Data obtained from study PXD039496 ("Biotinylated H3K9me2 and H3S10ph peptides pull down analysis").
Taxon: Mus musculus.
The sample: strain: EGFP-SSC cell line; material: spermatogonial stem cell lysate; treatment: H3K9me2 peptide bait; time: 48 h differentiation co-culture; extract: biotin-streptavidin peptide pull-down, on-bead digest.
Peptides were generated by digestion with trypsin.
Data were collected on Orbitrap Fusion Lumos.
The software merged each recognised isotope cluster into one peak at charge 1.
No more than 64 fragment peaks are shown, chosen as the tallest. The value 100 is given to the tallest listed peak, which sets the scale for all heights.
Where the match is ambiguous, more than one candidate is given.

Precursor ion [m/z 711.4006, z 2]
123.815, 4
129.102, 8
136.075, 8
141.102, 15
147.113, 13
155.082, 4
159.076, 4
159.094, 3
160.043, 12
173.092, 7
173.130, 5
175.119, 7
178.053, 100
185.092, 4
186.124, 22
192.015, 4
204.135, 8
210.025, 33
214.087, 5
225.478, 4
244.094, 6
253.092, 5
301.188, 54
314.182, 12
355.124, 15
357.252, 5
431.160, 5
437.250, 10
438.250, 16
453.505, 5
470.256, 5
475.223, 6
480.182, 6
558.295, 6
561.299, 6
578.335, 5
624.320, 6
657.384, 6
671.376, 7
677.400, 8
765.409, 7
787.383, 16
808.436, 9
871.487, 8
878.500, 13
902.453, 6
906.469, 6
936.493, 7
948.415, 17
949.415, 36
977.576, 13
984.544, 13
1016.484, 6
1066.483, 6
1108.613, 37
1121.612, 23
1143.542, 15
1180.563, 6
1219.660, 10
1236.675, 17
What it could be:
  [Carbamidomethyl]-KQMVIDVLHPGK (0.75)
  K[Carbamidomethyl]QMVIDVLHPGK (0.15)
The site of the modification is ambiguous.
Source protein: Small ribosomal subunit protein eS24 (Rps24, P62849); Protein positions: 21-32
Peak identities (first sequence): 129.10 -> y1-H2O | 147.11 -> y1 | 186.12 -> b1 | 204.14 -> y2 | 301.19 -> y3 | 314.18 -> b2 | 438.25 -> y4 | 561.30 -> b9++ | 657.38 -> b5 | 871.49 -> b7 | 878.50 -> y8 | 977.58 -> y9 | 984.54 -> b8 | 1108.61 -> y10 | 1121.61 -> b9 | 1219.66 -> y11-NH3 | 1236.68 -> y11